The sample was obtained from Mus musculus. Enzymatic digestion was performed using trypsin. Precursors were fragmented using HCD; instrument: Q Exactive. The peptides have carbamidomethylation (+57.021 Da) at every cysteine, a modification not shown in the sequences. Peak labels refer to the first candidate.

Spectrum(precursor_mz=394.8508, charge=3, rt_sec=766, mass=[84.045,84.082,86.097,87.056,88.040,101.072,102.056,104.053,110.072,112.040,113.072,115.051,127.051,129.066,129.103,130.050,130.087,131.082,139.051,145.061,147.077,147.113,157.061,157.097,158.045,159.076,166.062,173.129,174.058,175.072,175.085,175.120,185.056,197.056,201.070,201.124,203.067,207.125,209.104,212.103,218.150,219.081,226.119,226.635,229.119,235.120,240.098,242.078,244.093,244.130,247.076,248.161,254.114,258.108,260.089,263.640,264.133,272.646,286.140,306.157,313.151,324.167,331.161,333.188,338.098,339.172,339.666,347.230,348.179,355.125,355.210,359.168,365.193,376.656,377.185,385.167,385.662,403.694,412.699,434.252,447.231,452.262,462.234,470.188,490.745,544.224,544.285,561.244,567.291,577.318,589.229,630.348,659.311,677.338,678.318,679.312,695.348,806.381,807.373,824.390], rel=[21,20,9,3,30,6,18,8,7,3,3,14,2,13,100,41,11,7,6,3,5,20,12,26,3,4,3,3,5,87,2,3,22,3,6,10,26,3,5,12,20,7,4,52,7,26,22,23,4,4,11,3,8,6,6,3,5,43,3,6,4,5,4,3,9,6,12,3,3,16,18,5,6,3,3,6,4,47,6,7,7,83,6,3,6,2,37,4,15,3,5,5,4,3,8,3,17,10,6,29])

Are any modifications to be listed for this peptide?
No, none to report.

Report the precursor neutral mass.
Neutral mass = 3 × (m/z − 1.00728) = 1181.531 Da.

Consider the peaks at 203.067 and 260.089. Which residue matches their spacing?
The interval measures 57.022 and matches glycine (G), residue mass 57.021.

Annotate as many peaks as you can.
y1 147.113; y2 218.150; y3 355.210; y4 452.262; y4++ 226.635; y5 567.291; y6 695.348; y6++ 348.179; y7 824.390; y7++ 412.699; y8++ 462.234; y9++ 490.745; b2 203.067; b3 260.089; y1-H2O 129.103; y1-NH3 130.087; y2-NH3 201.124; y4-H2O 434.252; y6-H2O 677.338; y6-NH3 678.318; y6-H2O++ 339.172; y6-NH3++ 339.666; y7-H2O 806.381; y7-NH3 807.373; y7-H2O++ 403.694; b2-H2O 185.056; b3-H2O 242.078; b5-H2O 470.188; a1 88.040; a2 175.072; internal SG-H2O 127.051; internal SG 145.061; internal GV 157.097; internal PH-CO 207.125; internal HA 209.104; internal SGV-H2O 226.119; internal VE 229.119; internal PH 235.120; internal EQ-H2O 240.098; internal QD 244.093; internal SGV 244.130; internal EQ 258.108; internal GVE 286.140; internal PHA 306.157; immonium E-H2O 84.045; immonium K-NH3 84.082; immonium Q 101.072; immonium E 102.056; immonium H 110.072

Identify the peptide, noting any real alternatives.
DSGVEQDPHAK 99%

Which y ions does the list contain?
y1, y2, y3, y4, y5, y6, y7, y8 and y9.

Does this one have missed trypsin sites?
Missed cleavages: none.